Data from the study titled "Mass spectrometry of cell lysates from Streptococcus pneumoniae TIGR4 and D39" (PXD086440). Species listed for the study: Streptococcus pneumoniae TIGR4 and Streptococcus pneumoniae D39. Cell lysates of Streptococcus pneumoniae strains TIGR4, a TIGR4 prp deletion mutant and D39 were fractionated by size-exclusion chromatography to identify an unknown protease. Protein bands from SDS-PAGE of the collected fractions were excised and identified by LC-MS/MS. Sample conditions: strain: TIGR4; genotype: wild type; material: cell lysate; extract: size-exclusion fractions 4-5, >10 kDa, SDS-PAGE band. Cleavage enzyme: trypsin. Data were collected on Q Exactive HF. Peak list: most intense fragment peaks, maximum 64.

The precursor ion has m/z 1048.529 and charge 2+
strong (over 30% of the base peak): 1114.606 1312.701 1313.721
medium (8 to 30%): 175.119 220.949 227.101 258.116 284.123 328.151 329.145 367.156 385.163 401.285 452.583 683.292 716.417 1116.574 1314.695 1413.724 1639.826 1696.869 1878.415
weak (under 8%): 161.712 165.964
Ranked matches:
* AEQAGPETPTPATETVDIIR	90%
Calculated mass: 2095.0433 Da; Intensity explained: 58%; Backbone bonds with an ion: 9 of 19; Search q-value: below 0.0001; Taxon: Streptococcus pneumoniae; Precursor neutral mass: 2095.043 Da; Residues the ladder does not order: A1-Q3, P6-E7, P9-T10, P11-E14, T15-D17
Marked peaks:
y_1+	175.119
internal PE	227.101
internal GPE	284.123
internal PET	328.151
b_3+	329.145
y_3+	401.285
b_7+	683.292
y_6+	716.417
y_10+	1114.606
y_12+	1312.701
y_15+	1639.826
y_16+	1696.869